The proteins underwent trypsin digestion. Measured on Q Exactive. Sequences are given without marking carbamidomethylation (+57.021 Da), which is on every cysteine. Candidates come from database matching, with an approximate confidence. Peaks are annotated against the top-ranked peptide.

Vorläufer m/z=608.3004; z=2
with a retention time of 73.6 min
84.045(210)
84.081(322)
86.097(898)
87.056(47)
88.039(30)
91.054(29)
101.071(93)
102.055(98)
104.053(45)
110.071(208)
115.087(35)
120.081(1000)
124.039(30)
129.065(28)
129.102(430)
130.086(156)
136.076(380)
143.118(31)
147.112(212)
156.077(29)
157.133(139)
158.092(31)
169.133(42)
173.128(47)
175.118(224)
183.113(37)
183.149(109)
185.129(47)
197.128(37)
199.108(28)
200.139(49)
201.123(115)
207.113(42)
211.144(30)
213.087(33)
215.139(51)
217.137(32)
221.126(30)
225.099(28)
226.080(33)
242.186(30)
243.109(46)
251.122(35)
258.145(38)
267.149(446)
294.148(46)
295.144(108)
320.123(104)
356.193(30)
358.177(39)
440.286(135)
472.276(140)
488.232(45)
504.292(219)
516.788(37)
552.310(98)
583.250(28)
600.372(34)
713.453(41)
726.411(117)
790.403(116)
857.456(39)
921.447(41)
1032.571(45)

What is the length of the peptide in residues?
11 amino acid residues.

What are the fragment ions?
147.112 [y1], 294.148 [y2], 504.292 [y4], 790.403 [y8], 921.447 [y9], 295.144 [b2], 129.102 [y1-H2O], 130.086 [y1-NH3], 440.286 [y4-CH4SO], 726.411 [y8-CH4SO], 857.456 [y9-CH4SO], 267.149 [a2], 101.071 [internal-GA-CO], 129.065 [internal-GA], 183.149 [internal-PI-CO], 211.144 [internal-PI], 358.177 [internal-PIM[+15.9949]], 84.081 [imm. K-NH3], 86.097 [imm. L/I], 104.053 [imm. M], 120.081 [imm. F]

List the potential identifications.
FFMSGAAPIM[+15.9949]K
Confidence: 95%
Close rivals: -

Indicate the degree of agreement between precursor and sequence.
With a calculated m/z of 608.2987, the error comes to +2.8 ppm.

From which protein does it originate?
long-chain-fatty-acid--CoA ligase (MEDL_51885, A0A8S3UBC2), residues 702 to 712.